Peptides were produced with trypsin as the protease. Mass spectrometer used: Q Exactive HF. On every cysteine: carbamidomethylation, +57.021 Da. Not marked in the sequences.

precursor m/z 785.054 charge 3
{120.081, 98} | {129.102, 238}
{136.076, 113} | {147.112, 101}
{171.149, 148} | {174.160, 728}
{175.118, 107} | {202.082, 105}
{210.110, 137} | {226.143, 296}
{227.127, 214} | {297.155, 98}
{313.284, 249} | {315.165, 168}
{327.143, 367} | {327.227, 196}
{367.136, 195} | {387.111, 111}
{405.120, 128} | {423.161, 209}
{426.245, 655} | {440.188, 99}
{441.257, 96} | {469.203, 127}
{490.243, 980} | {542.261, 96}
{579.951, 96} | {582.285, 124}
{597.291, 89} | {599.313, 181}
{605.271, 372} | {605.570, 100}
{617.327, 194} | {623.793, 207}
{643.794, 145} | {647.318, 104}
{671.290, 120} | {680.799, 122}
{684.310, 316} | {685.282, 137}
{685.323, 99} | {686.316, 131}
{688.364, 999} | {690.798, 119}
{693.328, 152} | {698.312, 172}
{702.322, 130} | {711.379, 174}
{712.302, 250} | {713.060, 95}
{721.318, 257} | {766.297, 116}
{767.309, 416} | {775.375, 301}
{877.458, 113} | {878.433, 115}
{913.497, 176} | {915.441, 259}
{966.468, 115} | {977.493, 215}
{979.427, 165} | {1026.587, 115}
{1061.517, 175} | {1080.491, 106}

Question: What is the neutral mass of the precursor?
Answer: The calculation (m/z − 1.00728) × 3 returns 2352.140 Da.

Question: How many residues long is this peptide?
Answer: Length: 22 residues.

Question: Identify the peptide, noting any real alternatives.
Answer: NSLGNLFSVEVLTGM[+15.9949]GIDPAM[+15.9949]R - 99%

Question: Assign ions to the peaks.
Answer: 120.081 is imm F, 175.118 is y1, 202.082 is b2, 297.155 is b3-H2O, 315.165 is b3, 426.245 is y4-CH4SO, 469.203 is b5-NH3, 490.243 is y4, 582.285 is b6-NH3, 597.291 is y11^2, 599.313 is b6, 605.271 is y5, 711.379 is y7-CH4SO, 775.375 is y7, 979.427 is y9, 1061.517 is b10

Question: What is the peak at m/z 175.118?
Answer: m/z 175.118: y1, the last residue (R), charge 1+.

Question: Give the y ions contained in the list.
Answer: y1, y4, y5, y7, y9 and y11.